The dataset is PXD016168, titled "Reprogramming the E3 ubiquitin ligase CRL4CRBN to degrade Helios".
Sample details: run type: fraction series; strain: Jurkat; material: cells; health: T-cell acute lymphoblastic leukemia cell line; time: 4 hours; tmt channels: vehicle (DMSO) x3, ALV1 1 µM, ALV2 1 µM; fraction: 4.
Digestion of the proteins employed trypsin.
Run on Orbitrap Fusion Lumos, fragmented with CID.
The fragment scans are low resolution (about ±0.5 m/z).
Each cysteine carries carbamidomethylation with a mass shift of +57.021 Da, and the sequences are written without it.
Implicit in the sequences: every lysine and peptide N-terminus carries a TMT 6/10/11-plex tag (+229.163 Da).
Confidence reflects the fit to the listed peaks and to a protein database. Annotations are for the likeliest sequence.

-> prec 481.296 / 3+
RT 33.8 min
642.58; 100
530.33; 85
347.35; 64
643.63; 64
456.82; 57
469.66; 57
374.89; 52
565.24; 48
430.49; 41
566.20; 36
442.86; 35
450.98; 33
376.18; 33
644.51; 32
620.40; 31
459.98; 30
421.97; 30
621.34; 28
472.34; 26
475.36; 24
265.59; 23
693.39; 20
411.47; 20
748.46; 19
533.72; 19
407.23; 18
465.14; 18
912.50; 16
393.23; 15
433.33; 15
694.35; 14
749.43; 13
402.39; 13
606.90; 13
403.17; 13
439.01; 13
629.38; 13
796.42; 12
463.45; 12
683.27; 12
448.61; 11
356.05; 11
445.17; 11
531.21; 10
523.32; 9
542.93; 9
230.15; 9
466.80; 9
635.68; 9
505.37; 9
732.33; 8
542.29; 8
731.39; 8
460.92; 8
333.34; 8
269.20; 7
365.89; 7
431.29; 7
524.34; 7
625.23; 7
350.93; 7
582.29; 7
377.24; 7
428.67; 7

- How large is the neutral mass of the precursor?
  Using (m/z − 1.00728) × 3, the mass is 1440.866 Da.

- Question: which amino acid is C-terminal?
  It is lysine (K).

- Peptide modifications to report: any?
  No, nothing to report.

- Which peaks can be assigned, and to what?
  {"y(1)": 376.18, "y(2)": 433.33, "y(3)": 530.33, "y(3) 2+": 265.59, "y(4)": 629.38, "b(4) 2+": 350.93, "b(5) 2+": 407.23, "b(6)": 912.50, "b(6) 2+": 456.82, "b(7) 2+": 505.37, "b(8) 2+": 533.72, "b(3)-NH3": 523.32, "prec-H2O 3+": 475.36, "y(1) isotope": 377.24, "y(3) isotope": 531.21}

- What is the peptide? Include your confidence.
  GRPCLVPGK - near certain

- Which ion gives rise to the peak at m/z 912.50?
  The ion observed at m/z 912.50 is b(6). It represents the first 6 residues (GRPCLV), charge 1+.

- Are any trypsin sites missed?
  None were missed.

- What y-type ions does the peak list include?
  y1, y2, y3 and y4.